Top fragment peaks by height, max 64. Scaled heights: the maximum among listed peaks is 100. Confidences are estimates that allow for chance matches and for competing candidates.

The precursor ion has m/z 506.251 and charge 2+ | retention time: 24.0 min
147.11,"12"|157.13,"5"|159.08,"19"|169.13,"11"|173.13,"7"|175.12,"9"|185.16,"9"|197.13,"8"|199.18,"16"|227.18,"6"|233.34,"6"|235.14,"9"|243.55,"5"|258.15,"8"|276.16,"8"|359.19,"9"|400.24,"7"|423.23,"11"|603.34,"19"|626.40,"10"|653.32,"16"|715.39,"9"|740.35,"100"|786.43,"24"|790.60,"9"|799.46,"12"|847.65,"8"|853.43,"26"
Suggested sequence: SAISTEFEK, probability 99%
Modifications: none; Elemental formula: C44H70N10O17; Monoisotopic mass: 1010.4920 Da; Neutral mass: 1010.487 Da; Stretches of unproven order: S1-A2, T5-E6
Annotated peaks: y1 at 147.11, y2 at 276.16, y3 at 423.23, y5 at 653.32, y6 at 740.35, y7 at 853.43, b2 at 159.08, b4 at 359.19, y2-H2O at 258.15

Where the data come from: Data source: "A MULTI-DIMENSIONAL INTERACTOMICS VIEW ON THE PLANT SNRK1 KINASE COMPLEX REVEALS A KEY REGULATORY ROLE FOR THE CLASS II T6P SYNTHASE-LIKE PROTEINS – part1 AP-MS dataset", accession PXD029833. Species sampled: Arabidopsis thaliana. The proteins were cleaved with trypsin.